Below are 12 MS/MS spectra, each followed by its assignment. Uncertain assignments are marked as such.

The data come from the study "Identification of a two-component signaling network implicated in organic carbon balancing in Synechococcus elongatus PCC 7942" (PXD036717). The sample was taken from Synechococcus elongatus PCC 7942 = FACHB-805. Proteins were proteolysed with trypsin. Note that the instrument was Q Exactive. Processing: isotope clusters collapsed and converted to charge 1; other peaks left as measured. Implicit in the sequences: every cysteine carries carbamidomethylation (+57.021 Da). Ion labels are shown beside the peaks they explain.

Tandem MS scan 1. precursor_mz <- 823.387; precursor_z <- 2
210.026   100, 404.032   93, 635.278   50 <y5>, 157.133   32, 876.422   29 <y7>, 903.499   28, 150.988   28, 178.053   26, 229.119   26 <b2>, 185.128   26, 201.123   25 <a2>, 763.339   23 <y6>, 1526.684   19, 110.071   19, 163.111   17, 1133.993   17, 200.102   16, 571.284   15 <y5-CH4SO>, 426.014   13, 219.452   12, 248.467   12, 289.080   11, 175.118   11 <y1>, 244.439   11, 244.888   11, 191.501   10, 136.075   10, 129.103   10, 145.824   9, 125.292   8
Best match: VESPEEVLQPSEM[Oxidation]R
Posterior probability: 90%
Backbone bonds with an ion: 5 of 13; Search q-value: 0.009; Protein: Small ribosomal subunit protein bS1 (rpsA, P46228); Measured neutral mass: 1644.759 Da

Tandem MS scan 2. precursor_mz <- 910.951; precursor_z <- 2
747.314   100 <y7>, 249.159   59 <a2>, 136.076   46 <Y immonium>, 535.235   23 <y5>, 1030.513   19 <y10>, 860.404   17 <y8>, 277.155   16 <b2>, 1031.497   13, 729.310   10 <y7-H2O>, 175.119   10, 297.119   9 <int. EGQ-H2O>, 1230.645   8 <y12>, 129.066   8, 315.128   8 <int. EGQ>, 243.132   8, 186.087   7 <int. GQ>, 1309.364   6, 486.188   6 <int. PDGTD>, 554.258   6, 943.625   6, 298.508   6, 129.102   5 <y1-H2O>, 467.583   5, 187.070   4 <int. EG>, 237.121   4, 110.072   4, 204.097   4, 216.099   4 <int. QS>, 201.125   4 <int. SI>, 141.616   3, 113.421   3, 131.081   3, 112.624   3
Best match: YIEGQSIGIIPDGTDDK
Posterior probability: 90%
Backbone bonds with an ion: 6 of 16; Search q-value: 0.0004; Protein: Ferredoxin--NADP reductase (Synpcc7942_0978, Q31PL1); Measured neutral mass: 1819.887 Da

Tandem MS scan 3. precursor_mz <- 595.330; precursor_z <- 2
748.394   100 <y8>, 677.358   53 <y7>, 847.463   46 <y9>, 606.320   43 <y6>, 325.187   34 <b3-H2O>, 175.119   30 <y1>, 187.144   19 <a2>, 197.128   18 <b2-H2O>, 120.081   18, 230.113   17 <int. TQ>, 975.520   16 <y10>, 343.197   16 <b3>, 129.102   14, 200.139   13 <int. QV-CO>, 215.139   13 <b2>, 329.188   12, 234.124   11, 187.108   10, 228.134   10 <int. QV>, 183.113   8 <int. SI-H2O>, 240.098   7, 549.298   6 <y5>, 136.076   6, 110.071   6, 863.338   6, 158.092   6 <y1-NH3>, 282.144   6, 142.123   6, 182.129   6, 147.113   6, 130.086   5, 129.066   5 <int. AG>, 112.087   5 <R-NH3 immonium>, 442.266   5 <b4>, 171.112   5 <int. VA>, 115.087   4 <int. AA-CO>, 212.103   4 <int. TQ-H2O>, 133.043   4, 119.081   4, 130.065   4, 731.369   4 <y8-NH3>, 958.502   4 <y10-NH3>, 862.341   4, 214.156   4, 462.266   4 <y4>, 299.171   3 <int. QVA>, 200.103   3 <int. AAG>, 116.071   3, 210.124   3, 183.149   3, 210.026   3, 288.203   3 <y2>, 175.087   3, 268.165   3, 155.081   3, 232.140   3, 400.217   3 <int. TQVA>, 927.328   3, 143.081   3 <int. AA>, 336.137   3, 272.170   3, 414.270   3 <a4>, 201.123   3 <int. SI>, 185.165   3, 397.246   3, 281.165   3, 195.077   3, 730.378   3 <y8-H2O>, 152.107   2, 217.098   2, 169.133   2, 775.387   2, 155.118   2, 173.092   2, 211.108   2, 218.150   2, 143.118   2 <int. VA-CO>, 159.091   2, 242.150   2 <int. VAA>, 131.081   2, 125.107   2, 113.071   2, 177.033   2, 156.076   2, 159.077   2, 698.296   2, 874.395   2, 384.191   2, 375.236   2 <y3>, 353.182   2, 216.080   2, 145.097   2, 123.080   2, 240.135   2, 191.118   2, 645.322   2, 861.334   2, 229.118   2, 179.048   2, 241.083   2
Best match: LTQVAAGSSSIR
Posterior probability: 99%
Backbone bonds with an ion: 10 of 11; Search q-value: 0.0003; Protein: Phycobiliprotein ApcE (apcE, P28035); Measured neutral mass: 1188.645 Da

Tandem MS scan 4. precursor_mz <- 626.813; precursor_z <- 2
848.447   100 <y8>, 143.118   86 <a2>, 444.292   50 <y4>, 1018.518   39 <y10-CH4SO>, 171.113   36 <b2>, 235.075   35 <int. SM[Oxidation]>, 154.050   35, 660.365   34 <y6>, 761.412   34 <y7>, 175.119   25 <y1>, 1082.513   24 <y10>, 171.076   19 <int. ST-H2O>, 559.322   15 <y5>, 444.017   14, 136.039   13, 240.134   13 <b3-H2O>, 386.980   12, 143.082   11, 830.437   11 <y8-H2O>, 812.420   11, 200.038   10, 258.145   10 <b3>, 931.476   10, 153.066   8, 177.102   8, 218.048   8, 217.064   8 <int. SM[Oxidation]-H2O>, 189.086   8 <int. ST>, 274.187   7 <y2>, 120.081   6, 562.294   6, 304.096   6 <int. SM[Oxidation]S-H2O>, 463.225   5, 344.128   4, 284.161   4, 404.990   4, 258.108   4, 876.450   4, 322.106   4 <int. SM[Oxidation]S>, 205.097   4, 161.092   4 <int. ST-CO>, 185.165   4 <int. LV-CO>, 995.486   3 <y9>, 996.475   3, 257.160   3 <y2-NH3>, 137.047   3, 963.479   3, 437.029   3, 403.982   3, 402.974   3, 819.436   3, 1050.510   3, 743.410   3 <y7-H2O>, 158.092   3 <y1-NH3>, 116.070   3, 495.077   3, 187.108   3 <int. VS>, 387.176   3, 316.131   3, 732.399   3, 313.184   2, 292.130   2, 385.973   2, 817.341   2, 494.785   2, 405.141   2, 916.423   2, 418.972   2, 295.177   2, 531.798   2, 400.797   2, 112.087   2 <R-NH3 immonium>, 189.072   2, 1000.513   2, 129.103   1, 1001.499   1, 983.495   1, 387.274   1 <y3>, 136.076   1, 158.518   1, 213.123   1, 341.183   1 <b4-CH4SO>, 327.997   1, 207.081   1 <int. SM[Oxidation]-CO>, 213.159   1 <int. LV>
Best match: AVSM[Oxidation]STTDGLVR
Posterior probability: 99%
Backbone bonds with an ion: 10 of 11; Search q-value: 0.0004; Protein: ATP synthase subunit beta (atpD, Q31KS4); Measured neutral mass: 1251.611 Da

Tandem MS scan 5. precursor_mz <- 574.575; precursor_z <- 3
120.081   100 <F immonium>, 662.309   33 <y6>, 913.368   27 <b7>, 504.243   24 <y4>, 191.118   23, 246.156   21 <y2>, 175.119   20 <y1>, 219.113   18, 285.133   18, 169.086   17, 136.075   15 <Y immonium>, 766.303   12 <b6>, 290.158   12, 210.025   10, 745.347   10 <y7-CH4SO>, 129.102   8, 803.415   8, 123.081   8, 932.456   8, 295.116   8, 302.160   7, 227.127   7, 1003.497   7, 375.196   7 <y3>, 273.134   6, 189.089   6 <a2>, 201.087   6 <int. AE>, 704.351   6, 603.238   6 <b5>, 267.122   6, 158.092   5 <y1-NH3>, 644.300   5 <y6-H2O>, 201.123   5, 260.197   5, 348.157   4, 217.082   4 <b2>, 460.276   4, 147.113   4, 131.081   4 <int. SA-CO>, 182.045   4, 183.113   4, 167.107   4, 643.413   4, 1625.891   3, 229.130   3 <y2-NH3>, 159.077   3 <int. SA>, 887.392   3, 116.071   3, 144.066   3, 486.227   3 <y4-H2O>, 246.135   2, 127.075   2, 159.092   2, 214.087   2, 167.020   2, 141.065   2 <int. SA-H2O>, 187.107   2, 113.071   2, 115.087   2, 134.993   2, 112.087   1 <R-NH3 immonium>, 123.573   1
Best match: DTDRDYFM[Oxidation]SAEEAR
Posterior probability: 99%
Backbone bonds with an ion: 9 of 13; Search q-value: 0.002; Protein: ATP-dependent Clp protease proteolytic subunit 3 (clpP3, Q9L4P3); Measured neutral mass: 1720.703 Da

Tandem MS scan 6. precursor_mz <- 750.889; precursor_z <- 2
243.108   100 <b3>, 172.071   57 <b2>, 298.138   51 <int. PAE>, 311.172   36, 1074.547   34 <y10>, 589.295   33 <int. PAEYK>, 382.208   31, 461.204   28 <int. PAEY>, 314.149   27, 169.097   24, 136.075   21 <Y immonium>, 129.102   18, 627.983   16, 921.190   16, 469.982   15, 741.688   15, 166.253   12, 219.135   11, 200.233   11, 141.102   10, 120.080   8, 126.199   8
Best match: GNALAPAEYKPIDAA
Posterior probability: 60%
Measured neutral mass: 1499.763 Da

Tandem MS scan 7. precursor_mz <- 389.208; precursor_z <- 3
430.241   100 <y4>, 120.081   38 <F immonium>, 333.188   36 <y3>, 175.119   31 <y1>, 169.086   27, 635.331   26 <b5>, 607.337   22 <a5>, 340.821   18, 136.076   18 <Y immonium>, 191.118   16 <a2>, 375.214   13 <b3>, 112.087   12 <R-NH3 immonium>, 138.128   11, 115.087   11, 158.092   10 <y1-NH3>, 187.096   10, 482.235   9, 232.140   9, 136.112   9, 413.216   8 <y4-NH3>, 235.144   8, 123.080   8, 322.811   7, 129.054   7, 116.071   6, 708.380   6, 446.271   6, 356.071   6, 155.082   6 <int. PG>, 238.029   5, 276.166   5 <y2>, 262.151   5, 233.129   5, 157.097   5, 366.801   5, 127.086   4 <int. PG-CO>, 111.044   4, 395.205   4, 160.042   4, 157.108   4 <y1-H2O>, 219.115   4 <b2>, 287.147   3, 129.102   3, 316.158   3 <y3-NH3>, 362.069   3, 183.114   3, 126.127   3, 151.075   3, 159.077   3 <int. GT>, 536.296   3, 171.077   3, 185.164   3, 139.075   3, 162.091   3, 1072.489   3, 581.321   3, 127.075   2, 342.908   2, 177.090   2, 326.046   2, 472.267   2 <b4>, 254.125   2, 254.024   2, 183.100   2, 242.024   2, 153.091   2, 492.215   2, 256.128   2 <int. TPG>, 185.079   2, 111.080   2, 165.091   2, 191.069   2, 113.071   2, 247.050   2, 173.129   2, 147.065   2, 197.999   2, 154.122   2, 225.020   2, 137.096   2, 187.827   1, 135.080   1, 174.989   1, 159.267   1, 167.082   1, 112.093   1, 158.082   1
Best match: AFRPYTPGTR
Posterior probability: 99%
Backbone bonds with an ion: 8 of 9; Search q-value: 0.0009; Measured neutral mass: 1164.602 Da

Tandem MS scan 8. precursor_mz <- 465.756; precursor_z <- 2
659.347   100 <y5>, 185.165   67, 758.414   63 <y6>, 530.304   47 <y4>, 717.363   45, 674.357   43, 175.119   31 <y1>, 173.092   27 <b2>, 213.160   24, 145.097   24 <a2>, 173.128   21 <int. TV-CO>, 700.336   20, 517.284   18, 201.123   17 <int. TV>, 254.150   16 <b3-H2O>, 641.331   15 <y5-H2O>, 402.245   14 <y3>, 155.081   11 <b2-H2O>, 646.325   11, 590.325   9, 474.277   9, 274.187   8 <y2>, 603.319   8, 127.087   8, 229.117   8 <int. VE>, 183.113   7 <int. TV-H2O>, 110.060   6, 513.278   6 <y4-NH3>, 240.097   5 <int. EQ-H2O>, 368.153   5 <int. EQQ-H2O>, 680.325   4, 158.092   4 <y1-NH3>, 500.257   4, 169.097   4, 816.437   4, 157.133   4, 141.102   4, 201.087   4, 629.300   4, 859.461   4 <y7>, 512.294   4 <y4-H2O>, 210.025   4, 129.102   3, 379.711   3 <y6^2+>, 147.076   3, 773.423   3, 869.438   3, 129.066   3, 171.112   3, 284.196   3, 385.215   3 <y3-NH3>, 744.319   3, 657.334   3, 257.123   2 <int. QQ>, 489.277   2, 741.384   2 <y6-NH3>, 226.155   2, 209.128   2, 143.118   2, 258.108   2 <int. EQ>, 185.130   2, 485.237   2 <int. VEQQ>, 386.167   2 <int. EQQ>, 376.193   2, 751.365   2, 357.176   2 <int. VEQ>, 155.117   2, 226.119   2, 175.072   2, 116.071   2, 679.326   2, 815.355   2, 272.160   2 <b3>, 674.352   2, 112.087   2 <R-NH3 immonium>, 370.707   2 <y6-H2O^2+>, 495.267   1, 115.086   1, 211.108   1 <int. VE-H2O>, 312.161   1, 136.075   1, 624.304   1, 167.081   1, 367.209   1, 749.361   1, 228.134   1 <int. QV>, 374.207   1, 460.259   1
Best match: ATVEQQVR
Posterior probability: 99%
Backbone bonds with an ion: 7 of 7; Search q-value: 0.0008; Protein: Protein RecA (recA, Q31RD9); Measured neutral mass: 929.497 Da

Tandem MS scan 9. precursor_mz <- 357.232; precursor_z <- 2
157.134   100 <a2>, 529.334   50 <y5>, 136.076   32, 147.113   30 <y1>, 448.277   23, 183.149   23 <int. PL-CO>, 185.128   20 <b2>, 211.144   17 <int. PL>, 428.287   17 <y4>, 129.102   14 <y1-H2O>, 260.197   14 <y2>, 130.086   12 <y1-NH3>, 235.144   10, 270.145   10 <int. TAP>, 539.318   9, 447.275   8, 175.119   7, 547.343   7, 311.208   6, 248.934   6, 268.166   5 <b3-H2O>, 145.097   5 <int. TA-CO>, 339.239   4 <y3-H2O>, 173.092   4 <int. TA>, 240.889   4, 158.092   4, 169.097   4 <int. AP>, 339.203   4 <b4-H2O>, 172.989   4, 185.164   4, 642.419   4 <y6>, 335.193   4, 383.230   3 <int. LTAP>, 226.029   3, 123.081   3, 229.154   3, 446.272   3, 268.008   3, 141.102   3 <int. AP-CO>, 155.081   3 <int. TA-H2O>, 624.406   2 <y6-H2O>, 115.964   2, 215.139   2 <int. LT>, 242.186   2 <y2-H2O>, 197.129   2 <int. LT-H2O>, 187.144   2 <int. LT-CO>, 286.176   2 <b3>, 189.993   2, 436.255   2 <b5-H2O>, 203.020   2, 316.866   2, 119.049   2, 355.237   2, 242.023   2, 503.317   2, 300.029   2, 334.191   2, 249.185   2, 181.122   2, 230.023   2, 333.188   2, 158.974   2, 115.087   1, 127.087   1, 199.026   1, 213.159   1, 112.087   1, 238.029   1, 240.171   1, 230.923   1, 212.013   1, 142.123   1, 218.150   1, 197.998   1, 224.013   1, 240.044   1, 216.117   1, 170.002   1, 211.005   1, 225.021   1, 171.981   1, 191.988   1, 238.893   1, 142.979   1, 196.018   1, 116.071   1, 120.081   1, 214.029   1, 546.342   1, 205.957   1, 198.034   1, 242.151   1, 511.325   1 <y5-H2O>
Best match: ALTAPLK
Posterior probability: 95%
Backbone bonds with an ion: 5 of 6; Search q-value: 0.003; Measured neutral mass: 712.449 Da

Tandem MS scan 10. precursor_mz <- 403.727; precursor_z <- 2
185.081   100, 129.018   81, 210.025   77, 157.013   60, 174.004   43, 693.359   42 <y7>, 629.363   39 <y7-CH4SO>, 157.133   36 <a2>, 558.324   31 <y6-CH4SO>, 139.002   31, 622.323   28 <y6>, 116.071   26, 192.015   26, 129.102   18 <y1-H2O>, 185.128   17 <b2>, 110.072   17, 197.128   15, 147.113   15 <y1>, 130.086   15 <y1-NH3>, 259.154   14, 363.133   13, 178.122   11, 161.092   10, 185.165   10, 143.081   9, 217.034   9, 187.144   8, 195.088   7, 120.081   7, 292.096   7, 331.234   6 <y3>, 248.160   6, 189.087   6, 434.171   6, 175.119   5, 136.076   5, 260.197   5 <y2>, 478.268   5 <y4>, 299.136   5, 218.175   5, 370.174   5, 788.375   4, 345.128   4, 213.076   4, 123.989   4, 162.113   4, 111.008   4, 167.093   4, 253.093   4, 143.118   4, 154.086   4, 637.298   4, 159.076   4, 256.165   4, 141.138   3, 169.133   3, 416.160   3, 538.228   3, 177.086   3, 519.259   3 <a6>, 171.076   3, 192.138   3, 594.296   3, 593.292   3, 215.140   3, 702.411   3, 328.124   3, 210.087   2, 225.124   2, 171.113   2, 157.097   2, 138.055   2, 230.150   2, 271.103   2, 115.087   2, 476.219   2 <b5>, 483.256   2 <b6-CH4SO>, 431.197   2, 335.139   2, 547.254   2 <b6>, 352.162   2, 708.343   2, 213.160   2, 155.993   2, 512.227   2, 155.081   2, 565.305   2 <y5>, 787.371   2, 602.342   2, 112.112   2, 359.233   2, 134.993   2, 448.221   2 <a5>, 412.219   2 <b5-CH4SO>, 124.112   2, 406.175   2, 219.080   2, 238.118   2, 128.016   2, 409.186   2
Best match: IAGSM[Oxidation]AIK
Posterior probability: 99%
Backbone bonds with an ion: 7 of 7; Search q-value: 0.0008; Protein: Elongation factor G (fusA, Q31PV4); Measured neutral mass: 805.439 Da

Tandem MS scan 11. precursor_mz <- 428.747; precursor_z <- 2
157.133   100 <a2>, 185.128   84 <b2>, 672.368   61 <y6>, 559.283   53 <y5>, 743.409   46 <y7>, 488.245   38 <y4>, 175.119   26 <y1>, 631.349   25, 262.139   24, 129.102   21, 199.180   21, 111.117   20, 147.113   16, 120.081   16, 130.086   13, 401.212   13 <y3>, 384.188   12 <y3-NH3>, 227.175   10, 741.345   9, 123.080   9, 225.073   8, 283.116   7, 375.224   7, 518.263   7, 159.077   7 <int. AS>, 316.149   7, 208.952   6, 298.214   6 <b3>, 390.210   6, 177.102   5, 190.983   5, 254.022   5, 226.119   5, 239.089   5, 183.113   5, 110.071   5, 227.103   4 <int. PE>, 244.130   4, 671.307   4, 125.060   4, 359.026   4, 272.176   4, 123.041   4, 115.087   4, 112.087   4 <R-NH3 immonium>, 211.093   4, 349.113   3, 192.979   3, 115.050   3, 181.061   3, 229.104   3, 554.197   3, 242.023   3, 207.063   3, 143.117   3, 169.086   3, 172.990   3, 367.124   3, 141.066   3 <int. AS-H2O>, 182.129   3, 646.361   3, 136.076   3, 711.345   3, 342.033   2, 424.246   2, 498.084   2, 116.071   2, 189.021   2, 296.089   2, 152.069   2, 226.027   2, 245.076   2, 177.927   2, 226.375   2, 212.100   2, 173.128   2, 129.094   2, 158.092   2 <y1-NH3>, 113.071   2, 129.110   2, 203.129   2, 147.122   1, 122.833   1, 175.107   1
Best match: IALASPER
Posterior probability: 99%
Backbone bonds with an ion: 6 of 7; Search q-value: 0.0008; Measured neutral mass: 855.479 Da

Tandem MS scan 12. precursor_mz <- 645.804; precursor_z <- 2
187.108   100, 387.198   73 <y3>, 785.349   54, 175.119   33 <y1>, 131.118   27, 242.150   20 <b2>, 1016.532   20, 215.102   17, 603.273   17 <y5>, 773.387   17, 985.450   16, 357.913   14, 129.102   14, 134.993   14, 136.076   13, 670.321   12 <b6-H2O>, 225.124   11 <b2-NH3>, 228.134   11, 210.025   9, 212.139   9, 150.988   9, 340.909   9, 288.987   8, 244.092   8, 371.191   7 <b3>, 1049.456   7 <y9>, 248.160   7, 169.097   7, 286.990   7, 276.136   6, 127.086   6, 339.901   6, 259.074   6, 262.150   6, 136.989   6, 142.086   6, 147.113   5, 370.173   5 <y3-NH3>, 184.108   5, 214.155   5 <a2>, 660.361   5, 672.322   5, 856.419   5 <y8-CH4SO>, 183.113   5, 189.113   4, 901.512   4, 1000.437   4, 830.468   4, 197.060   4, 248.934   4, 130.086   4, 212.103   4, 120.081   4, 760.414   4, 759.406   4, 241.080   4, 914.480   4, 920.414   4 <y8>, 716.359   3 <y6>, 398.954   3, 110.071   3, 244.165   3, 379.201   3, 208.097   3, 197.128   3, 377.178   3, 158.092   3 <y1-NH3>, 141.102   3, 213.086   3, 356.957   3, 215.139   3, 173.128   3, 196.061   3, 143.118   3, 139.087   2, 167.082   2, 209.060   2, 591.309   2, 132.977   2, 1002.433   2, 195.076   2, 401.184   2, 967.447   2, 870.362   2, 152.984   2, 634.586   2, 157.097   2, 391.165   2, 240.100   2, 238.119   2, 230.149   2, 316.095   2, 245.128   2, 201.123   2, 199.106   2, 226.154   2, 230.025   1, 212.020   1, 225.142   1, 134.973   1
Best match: LQEM[Oxidation]GITDPDR
Posterior probability: 99%
Backbone bonds with an ion: 6 of 10; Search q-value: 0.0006; Protein: D-fructose 1,6-bisphosphatase class 2/sedoheptulose 1,7-bisphosphatase (Synpcc7942_0505, Q31QY2); Measured neutral mass: 1289.593 Da